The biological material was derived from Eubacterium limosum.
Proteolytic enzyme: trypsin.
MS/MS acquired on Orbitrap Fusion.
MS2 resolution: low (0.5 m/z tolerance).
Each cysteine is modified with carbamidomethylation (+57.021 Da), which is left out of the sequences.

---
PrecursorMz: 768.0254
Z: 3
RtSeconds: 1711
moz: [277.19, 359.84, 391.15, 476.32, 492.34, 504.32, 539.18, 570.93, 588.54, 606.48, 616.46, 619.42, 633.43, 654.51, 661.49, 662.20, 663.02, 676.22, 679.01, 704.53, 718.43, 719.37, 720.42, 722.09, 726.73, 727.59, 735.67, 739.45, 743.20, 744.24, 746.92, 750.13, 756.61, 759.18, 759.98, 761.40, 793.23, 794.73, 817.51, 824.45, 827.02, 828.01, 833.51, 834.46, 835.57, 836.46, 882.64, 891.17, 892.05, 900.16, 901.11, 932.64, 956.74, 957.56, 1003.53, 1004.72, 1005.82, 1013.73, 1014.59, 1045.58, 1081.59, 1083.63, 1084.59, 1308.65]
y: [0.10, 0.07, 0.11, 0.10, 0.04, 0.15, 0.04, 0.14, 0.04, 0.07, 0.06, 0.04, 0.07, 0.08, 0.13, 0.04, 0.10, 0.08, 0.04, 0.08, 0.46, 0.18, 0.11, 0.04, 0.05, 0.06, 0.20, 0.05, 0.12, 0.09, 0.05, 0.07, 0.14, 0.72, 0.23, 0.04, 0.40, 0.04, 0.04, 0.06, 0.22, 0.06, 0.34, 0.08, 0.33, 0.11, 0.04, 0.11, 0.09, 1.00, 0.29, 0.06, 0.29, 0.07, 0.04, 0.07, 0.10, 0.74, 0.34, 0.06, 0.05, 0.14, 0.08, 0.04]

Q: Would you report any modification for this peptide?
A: The answer is yes: oxidation on M18.

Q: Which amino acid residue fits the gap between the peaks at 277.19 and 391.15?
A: Observed 113.96, residue mass 114.04, matched to asparagine (N).

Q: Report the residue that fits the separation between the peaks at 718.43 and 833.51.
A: A difference of 115.08 is observed; it matches aspartate (D), residue mass 115.03.

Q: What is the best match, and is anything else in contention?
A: FENIEQGCLAHGIDPEAM[Oxidation]VR (0.99)

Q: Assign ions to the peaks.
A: y4 at 492.34; y6 at 718.43; y6^2+ at 359.84; y7 at 833.51; y9 at 1003.53; y10^2+ at 570.93; y11^2+ at 606.48; y12^2+ at 663.02; y13^2+ at 743.20; y15^2+ at 835.57; y16^2+ at 900.16; y17^2+ at 956.74; y18^2+ at 1013.73; y18^3+ at 676.22; b2 at 277.19; b3 at 391.15; b4 at 504.32; b5 at 633.43; b6 at 761.40; b12^2+ at 679.01; b13^2+ at 735.67; b14^2+ at 793.23; y16-18^2+ at 891.17; y18-18^2+ at 1004.72; b5-17 at 616.46; b17-18^2+ at 932.64; a4 at 476.32; y6 M+1 at 719.37; y7 M+1 at 834.46

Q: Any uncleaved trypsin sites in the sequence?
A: It has none.

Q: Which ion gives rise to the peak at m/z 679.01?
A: The ion b12^2+ accounts for m/z 679.01: the first 12 residues (FENIEQGCLAHG), charge 2+.

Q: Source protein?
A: DUF1858 domain-containing protein (B2M23_14835, A0AAC9QW54), residues 39 to 58.

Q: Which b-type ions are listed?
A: b2, b3, b4, b5, b6, b12, b13 and b14.